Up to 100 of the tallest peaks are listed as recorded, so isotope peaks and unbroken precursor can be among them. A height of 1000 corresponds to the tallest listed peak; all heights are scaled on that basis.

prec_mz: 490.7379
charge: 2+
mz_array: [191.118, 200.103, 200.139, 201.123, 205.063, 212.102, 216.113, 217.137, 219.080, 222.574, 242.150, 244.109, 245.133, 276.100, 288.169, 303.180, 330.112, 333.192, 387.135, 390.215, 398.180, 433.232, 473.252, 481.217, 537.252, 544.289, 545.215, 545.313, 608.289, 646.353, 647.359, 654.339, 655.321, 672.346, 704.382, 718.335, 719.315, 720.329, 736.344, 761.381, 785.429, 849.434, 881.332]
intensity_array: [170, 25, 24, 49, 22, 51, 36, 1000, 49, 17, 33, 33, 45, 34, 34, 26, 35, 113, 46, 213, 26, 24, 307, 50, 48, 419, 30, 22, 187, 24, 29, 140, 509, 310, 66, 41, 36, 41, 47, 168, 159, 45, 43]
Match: MLQAM(+15.99)GWK
Reliability: high, 99%
Error: -0.7 ppm
Explained intensity: 61%
Bonds covered: 6 of 7
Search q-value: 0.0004
Source protein: RNA-binding protein 10 (RBM10, P98175)
Residues: 865-872
Species: Homo sapiens
Order taken from the database: W7-K8
Assignments:
y2: 333.192
y3: 390.215
y4: 537.252
y5: 608.289
y6: 736.344
y7: 849.434
b2: 245.133
y4-CH4SO: 473.252
y5-CH4SO: 544.289
y6-CH4SO: 672.346
y6-NH3: 719.315
y7-CH4SO: 785.429
a2: 217.137
internal-AM(+15.99)G: 276.100

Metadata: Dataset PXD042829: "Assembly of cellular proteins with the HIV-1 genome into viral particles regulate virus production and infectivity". Sampled organism(s): Homo sapiens. Recorded for this sample: strain: SupT1; material: Flag immunoprecipitate from cell lysate. Protease used: trypsin. For these measurements the instrument was Q Exactive. Charge deconvolution was applied to those fragments whose charge was readable.